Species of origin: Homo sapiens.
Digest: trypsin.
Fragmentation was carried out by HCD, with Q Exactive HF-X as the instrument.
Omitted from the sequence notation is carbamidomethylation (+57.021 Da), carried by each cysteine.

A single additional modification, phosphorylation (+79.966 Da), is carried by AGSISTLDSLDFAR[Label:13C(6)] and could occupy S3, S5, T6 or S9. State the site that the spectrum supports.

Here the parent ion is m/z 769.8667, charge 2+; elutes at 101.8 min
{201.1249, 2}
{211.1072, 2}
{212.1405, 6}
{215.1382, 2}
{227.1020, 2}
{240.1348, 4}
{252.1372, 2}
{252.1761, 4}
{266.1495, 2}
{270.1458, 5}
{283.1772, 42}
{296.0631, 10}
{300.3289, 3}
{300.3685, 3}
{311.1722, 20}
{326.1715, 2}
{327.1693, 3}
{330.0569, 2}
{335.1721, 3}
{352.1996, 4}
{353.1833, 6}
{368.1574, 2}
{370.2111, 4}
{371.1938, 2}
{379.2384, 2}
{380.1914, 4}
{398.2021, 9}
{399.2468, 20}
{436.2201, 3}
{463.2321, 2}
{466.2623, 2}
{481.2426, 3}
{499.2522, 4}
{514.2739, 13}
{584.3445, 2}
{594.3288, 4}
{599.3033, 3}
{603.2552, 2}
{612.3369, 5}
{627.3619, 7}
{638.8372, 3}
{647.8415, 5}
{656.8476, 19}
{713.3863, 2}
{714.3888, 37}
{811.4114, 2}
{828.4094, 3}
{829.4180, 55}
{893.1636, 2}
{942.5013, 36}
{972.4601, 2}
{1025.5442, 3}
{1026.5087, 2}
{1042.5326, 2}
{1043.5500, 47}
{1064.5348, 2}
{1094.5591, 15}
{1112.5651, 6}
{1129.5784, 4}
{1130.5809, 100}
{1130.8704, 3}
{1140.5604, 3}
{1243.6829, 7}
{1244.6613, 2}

The ion evidence from b_3 at 296.0631 and y_10 at 1130.5809 matches a modified S3 and not a modification on S5. The assignment to S3 agrees with b_3 at 296.0631, y_9 at 1043.5500 and y_10 at 1130.5809, while the assignment to T6 does not. y_7 at 829.4180, y_9 at 1043.5500 and y_10 at 1130.5809 will fit S3 but will not fit S9. So it is S3: AGS[Phospho]ISTLDSLDFAR[Label:13C(6)].

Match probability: 99%
Ions assigned: 201.12 int. IS | 215.14 int. TL | 252.18 y_2 | 296.06 b_3 | 311.17 b_4-H3PO4 | 398.20 b_5-H3PO4 | 399.25 y_3 | 499.25 b_6-H3PO4 | 514.27 y_4 | 612.34 b_7-H3PO4 | 627.36 y_5 | 656.85 y_12-H3PO4^2 | 714.39 y_6 | 811.41 y_7-H2O | 829.42 y_7 | 942.50 y_8 | 1025.54 y_9-H2O | 1043.55 y_9 | 1112.57 y_10-H2O | 1130.58 y_10